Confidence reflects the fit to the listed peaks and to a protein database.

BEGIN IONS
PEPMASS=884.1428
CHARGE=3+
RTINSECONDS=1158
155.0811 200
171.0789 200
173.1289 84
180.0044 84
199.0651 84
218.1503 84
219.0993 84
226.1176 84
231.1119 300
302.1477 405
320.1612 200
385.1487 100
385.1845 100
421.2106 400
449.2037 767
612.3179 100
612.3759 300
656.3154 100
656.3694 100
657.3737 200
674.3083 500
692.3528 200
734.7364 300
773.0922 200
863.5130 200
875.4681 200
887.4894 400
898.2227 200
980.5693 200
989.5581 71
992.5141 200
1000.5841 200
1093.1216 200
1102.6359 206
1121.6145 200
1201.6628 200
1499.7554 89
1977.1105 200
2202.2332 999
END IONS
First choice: FTAEPGAPTGKPQASPLLSSTPPTVAK
Posterior probability: 0.90
Modified residues: none; Theoretical neutral mass: 2649.4014 Da; Mass error: +2.0 ppm; Explained intensity: 62%; Stretches of unproven order: F1-T2, P5-A7, P8-L17, S19-T21, P22-V25, A26-K27
Interpreted peaks: y_2 (218.1503), y_6 (612.3759), y_9 (887.4894), y_10 (1000.5841), y_20 (1977.1105), y_23 (2202.2332), y_25++ (1201.6628), b_3 (320.1612), b_4 (449.2037), b_7 (674.3083), y_23-NH3++ (1093.1216), b_2-H2O (231.1119), b_3-H2O (302.1477), b_7-H2O (656.3154), a_4 (421.2106), internal PG (155.0811), internal PQ (226.1176)

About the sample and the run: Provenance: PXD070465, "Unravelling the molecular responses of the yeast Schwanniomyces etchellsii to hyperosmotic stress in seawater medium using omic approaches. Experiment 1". Conditions of this sample: organism: Schwanniomyces etchellsii; strain: CECT 11406; material: yeast cells. The protease used was trypsin. Recorded on TripleTOF 6600+.